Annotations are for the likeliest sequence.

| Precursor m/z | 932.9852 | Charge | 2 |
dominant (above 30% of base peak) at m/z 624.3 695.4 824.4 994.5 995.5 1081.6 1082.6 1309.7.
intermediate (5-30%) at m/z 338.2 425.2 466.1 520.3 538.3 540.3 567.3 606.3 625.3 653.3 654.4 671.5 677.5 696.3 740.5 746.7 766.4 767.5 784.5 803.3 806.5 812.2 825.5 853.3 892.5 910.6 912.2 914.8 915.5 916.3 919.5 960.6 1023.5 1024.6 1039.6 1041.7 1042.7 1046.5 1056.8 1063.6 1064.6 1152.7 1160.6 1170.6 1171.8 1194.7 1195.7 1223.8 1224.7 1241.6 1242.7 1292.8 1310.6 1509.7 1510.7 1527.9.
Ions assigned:
- y10, 1081.6
- y6, 695.4
- y7, 824.4
- y9, 994.5
- y5, 624.3
- y12, 1309.7
- y10 isotope, 1082.6
- y9 isotope, 995.5
- y12 isotope, 1310.6
- y7 isotope, 825.5
- b6-H2O, 653.3
- b10-H2O, 1023.5
- y11, 1194.7
- y6 isotope, 696.3
- b12, 1241.6
- y4, 567.3
- y5 isotope, 625.3
- y14, 1509.7
- b6, 671.5
- y11 isotope, 1195.7
- b7-H2O, 766.4
- b11, 1170.6
- y15++, 812.2
- b10, 1041.7
- b9-H2O, 910.6
- b4-H2O, 425.2
- y5-H2O, 606.3
- b7, 784.5
- b6-H2O isotope, 654.4
- b5-H2O, 538.3
- b12 isotope, 1242.7
- b10-H2O isotope, 1024.6
- b11-H2O, 1152.7
- b15, 1527.9
- y2 or b3-H2O, 338.2
- y8-H2O, 919.5
- b10 isotope, 1042.7
Best hit: EIISIDISGLEAGTQYR [0.99]
Molecular formula: C81H133N21O29; Share of listed intensity explained: 75%; Cleavages seen: 11 of 16; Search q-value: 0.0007; Neutral mass: 1863.956 Da

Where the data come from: Peptides were produced with trypsin as the protease. Acquired on LTQ Orbitrap Velos with CID. Expect fragment mass errors of up to 0.5 m/z.